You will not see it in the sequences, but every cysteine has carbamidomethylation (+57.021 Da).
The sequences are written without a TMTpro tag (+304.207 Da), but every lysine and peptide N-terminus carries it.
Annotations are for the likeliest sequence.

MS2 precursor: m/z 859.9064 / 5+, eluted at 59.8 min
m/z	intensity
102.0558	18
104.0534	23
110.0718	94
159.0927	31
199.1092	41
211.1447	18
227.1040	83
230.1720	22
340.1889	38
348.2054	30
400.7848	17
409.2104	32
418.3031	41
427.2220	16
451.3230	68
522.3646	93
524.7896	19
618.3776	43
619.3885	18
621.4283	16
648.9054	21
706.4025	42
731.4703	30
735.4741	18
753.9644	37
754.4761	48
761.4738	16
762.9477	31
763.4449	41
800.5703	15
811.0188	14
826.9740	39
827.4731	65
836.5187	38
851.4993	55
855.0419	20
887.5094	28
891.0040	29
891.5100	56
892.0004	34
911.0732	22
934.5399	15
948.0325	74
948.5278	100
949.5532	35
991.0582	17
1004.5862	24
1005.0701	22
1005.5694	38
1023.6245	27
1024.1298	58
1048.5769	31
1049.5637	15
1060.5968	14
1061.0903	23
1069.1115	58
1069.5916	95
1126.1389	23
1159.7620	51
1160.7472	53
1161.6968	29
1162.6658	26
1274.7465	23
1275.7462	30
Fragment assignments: 948.53 (b14++ isotope), 110.07 (Imm-H), 522.36 (y2), 948.03 (b14++), 451.32 (y1), 827.47 (b12++ isotope), 1069.11 (b16++), 1024.13 (y16++ isotope), 891.51 (b13++ isotope), 1159.76 (y8), 618.38 (b3), 706.40 (b10++), 418.30 (b1), 763.44 (y18+++), 826.97 (b12++), 836.52 (y5), 340.19 (int EIP), 753.96 (y11++), 762.95 (b11++), 1048.58 (b7), 1275.75 (b9 isotope), 348.21 (int PIH), 731.47 (b4), 891.00 (b13++), 1023.62 (y16++), 1004.59 (b15++), 104.05 (Imm-M), 1061.09 (b16-NH3++ isotope), 1274.75 (b9), 648.91 (y9++), 102.06 (Imm-E), 735.47 (y4), 621.43 (y3), 427.22 (int PEIS), 1060.60 (b16-NH3++)
Proposed peptide: IAELEMGLLHLQQNIEIPEISLPIHPIITNVAK [99%]
Modified residues: only the fixed ones; Bond coverage: 21 of 32; Protein's organism: Mus musculus

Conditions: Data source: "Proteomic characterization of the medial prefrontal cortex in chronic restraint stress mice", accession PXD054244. Organism of origin: Mus musculus. Sample conditions: material: medial prefrontal cortex. Proteins were proteolysed with trypsin. The mass spectrometer was Orbitrap Fusion Lumos.